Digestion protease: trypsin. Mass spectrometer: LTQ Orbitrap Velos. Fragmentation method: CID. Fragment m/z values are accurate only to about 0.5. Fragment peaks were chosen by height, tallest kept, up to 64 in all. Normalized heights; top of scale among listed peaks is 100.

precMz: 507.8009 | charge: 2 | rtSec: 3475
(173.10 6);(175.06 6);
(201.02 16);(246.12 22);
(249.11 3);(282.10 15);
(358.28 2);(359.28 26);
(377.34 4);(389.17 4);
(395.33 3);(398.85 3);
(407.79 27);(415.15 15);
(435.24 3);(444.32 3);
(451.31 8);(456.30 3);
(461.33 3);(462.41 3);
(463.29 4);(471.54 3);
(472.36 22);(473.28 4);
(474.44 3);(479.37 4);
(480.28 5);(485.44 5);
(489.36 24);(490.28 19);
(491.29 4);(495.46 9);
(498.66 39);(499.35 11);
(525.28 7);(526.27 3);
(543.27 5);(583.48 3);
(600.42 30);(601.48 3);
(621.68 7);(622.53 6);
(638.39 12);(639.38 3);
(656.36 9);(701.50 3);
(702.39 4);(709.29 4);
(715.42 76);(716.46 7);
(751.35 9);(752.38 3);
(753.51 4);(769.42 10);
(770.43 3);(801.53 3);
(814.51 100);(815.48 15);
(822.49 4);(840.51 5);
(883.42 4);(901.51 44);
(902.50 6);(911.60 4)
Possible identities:
1) ISVDQLLAR: almost certain
Modified residues: none
Chemical formula: C44H79N13O14
Precursor error: +0.3 ppm
Intensity explained: 76%
Backbone bonds with an ion: 8 of 8
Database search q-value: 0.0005
Neutral mass: 1013.587 Da
Explained peaks:
175.06,y1
246.12,y2
359.28,y3
472.36,y4
600.42,y5
715.42,y6
814.51,y7
407.79,y7++
901.51,y8
451.31,y8++
201.02,b2
415.15,b4
543.27,b5
656.36,b6
769.42,b7
840.51,b8
883.42,y8-H2O
282.10,b3-H2O
525.28,b5-H2O
638.39,b6-H2O
751.35,b7-H2O
822.49,b8-H2O
173.10,a2
498.66,precursor-H2O++
473.28,y4 isotope
601.48,y5 isotope
716.46,y6 isotope
770.43,b7 isotope
815.48,y7 isotope
902.50,y8 isotope